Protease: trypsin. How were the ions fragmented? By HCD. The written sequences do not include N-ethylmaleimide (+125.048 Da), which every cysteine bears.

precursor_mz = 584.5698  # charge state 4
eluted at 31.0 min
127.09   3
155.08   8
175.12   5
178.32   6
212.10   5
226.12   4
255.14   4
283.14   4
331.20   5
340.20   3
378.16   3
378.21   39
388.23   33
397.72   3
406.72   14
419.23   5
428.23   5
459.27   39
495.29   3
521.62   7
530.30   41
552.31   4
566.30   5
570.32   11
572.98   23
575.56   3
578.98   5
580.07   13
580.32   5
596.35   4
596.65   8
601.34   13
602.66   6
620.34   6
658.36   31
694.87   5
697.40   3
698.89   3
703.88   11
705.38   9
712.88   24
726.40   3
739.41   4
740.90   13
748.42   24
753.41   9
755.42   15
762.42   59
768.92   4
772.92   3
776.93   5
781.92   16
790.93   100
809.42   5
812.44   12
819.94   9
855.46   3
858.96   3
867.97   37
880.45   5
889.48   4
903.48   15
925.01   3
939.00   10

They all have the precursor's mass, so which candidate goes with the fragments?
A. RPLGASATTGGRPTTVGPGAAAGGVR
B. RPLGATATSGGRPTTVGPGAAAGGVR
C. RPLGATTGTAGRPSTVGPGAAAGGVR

C, i.e. RPLGATTGTAGRPSTVGPGAAAGGVR.

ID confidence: very high, 99%
Fragment annotation: 790.93 [b(17)(2+)] | 762.42 [b(16)(2+)] | 530.30 [y(6)] | 459.27 [y(5)] | 378.21 [y(9)(2+)] | 867.97 [b(19)(2+)] | 388.23 [y(4)] | 658.36 [y(8)] | 712.88 [b(15)(2+)] | 781.92 [b(17)-H2O(2+)] | 903.48 [b(20)(2+)] | 755.42 [y(9)] | 406.72 [y(10)(2+)] | 580.07 [precursor-H2O(4+)] | 601.34 [y(7)] | 740.90 [y(17)(2+)] | 812.44 [y(10)] | 703.88 [b(15)-H2O(2+)] | 570.32 [b(12)(2+)] | 939.00 [b(21)(2+)] | 753.41 [b(16)-H2O(2+)] | 705.38 [y(16)(2+)] | 819.94 [y(19)(2+)] | 155.08 [int GP] | 602.66 [b(20)(3+)] | 212.10 [int GPG] | 331.20 [y(3)] | 428.23 [b(9)(2+)] | 580.32 [precursor-NH3(4+)] | 175.12 [y(1)] | 419.23 [b(9)-H2O(2+)] | 578.98 [b(19)(3+)] | 596.35 [b(6)] | 226.12 [int PGA] | 283.14 [int GPGA] | 340.20 [b(7)-H2O(2+)] | 127.09 [int GP-CO] | 855.46 [b(9)] | 858.96 [b(19)-H2O(2+)] | 697.40 [b(7)]